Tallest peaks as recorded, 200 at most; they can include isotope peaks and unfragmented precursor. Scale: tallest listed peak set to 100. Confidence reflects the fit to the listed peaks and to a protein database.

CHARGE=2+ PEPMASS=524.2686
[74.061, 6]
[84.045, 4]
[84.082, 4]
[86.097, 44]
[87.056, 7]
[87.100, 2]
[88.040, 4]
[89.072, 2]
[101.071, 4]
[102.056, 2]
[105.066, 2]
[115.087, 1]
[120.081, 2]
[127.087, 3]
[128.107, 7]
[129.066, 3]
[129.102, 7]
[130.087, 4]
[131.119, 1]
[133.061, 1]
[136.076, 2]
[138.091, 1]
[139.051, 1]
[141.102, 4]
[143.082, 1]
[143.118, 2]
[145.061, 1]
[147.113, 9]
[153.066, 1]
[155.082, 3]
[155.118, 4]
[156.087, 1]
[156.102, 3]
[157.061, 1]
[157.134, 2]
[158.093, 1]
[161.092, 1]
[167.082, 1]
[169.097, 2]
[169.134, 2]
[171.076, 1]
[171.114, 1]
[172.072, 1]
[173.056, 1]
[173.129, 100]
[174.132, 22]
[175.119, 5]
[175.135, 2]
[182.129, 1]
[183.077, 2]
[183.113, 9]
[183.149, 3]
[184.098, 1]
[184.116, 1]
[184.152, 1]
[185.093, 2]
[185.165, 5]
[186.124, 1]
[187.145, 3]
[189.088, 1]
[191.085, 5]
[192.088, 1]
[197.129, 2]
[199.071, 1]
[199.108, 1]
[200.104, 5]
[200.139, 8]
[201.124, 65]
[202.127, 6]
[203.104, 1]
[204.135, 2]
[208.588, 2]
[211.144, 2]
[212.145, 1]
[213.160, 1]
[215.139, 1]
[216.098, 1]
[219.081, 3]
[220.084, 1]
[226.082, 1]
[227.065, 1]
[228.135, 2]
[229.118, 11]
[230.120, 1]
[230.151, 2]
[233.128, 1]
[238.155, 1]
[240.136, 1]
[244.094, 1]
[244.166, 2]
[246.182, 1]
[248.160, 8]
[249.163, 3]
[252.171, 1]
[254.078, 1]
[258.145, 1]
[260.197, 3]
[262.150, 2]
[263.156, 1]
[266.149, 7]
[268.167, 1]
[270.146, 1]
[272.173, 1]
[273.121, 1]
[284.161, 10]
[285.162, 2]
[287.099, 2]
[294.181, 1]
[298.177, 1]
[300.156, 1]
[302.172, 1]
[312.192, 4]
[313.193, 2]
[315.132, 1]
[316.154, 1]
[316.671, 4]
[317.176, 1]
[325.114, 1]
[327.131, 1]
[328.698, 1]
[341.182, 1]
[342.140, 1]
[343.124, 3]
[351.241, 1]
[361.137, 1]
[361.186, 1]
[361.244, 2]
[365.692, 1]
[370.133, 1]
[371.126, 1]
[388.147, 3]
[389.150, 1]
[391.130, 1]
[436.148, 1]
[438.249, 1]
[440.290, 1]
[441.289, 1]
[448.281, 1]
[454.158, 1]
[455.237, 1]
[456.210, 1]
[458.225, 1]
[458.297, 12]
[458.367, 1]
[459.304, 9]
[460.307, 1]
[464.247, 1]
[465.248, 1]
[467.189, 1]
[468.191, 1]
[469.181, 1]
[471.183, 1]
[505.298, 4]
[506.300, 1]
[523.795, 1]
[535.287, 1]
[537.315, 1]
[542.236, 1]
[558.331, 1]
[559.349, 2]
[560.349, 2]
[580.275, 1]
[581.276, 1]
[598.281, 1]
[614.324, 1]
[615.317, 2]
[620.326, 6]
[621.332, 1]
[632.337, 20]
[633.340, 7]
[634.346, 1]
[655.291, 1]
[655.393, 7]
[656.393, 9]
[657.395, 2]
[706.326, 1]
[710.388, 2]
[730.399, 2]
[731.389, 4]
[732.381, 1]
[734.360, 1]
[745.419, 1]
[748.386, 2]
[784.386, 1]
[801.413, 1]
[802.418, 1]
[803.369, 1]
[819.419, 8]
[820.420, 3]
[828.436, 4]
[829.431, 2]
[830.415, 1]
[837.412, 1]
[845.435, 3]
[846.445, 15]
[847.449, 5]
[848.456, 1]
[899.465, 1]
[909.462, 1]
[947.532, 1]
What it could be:
#1 DIAQDGSTIK [secure]
Mods: none
Molecular formula: C43H74N12O18
Precursor error: -1.7 ppm
Species: Felis catus
Observed mass: 1046.523 Da
Residues whose order the peaks leave open: D1-I2
Marked peaks: y1 (147.113); y2 (260.197); y3 (361.244); y4 (448.281); y5 (505.298); y6 (620.326); y7 (748.386); y8 (819.419); b2 (229.118); b3 (300.156); y1-H2O (129.102); y1-NH3 (130.087); y7-H2O++ (365.692); y8-H2O (801.413); a1 (88.040); a2 (201.124); STI-H2O internal (284.161); STI internal (302.172); AQD internal (315.132); DGST internal (361.137); QDGS internal (388.147); imm T (74.061); imm Q-NH3 (84.045); imm K-NH3 (84.082); imm L/I (86.097); imm Q (101.071); imm L/I 13C (87.100); a2 13C (202.127); b2 13C (230.120); STI-H2O internal 13C (285.162); QDGS internal 13C (389.150); y5 13C (506.300); y6 13C (621.332); y8 13C (820.420)

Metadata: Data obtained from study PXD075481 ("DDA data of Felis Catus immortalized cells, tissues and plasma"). Species sampled: Felis catus. Sample details: material: brain tissue; health: healthy. Digestion enzyme: trypsin. How were the spectra acquired? On Q Exactive HF, using HCD.